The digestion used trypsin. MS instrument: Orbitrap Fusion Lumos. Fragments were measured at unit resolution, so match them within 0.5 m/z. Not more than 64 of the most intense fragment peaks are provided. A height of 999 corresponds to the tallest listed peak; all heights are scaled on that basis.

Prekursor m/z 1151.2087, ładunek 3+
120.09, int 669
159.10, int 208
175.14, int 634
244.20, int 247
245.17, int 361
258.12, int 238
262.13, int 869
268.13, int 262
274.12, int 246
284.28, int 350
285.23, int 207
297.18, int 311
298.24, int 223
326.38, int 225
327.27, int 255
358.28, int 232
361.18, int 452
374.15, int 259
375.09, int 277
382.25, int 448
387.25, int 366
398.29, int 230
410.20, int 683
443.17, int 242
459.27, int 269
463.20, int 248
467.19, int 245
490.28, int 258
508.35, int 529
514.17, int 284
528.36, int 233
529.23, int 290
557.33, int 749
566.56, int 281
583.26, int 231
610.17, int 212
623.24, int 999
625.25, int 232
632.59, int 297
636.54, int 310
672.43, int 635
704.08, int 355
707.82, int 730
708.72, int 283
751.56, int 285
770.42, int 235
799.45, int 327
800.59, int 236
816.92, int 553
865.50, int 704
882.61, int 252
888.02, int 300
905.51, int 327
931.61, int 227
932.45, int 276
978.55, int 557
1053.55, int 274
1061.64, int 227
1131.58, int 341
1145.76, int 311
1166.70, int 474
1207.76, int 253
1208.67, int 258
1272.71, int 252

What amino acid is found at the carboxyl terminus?
Arginine [R].

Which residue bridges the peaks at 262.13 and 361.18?
That is a gap of 99.05, so it matches valine (V) (residue mass 99.07).

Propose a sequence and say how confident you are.
  (pyro)-QQGLFFPHDLPEFSLTEIDEM(ox)LNQDFVSR | 0.99

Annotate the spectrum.
mz,ion
623.24,y5
262.13,y2
557.33,b5
865.50,y7
410.20,b4
120.09,imm(F)
175.14,y1
978.55,y8
508.35,y4
1166.70,b10
361.18,y3
297.18,b3
632.59,b11(2+)
1053.55,b9
244.20,y2-H2O
770.42,b13(2+)

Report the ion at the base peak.
That's y5 at m/z 623.24, in other words the last 5 residues (DFVSR), charge 1+.

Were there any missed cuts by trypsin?
Zero.

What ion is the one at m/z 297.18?
The peak at m/z 297.18 is assigned to b3, which represents the first 3 residues (QQG), charge 1+.